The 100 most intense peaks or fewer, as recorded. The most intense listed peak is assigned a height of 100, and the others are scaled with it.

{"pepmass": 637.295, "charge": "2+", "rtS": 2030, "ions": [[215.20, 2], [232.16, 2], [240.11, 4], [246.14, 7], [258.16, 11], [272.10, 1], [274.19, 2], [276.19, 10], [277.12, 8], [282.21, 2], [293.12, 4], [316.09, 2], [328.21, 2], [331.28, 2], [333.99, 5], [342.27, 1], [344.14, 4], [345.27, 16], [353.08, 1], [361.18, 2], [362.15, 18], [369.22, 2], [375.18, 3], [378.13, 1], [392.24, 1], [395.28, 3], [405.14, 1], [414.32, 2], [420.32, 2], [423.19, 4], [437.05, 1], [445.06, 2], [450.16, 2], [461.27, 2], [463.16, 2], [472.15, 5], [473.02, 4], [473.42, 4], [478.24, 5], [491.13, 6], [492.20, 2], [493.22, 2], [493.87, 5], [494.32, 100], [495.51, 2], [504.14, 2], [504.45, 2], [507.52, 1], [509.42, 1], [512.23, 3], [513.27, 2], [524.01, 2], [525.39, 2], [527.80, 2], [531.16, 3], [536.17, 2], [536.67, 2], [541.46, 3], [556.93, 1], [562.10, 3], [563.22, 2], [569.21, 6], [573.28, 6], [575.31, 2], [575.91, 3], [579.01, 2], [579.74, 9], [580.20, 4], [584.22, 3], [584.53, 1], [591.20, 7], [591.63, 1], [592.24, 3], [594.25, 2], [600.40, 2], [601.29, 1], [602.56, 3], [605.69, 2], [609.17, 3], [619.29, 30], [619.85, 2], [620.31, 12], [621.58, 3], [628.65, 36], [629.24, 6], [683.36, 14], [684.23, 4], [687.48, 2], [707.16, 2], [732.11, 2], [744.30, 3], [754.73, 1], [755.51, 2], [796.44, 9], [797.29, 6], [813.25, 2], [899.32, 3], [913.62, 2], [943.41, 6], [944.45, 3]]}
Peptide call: DSQFLNGHEAR
Probability correct: 99%
Mods: none | Molecular formula: C53H80N18O19 | Matched intensity: 48% | Bonds covered: 8 of 10 | Protein match: Bile salt export pump (AB1Y20_022868, A0AB34JDX3) | Protein's organism: Prymnesium parvum | Neutral mass: 1272.575 Da | Order not shown by the fragments: S2-Q3, A10-R11
Peak assignments: 494.32 y4-H2O | 628.65 prec-H2O^2 | 683.36 y6 | 276.19 y5-H2O^2 | 796.44 y7 | 579.74 y10^2 | 246.14 y2 | 591.20 b5 | 569.21 y5 | 943.41 y8 | 573.28 b5-H2O | 797.29 y7 isotope | 478.24 b4 | 684.23 y6 isotope | 512.23 y4 | 375.18 y3 | 899.32 b8 | 744.30 b7-H2O | 944.45 y8 isotope | 331.28 b3 | 495.51 y4-H2O isotope

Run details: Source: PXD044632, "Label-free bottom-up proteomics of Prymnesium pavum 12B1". Source organism: Prymnesium parvum. Conditions of this sample: strain: 12B1; material: lyophilized cell pellet; extract: tryptic peptides (urea/SDS lysate). enzyme=trypsin. Measured on Orbitrap Fusion (CID). Expect fragment mass errors of up to 0.5 m/z.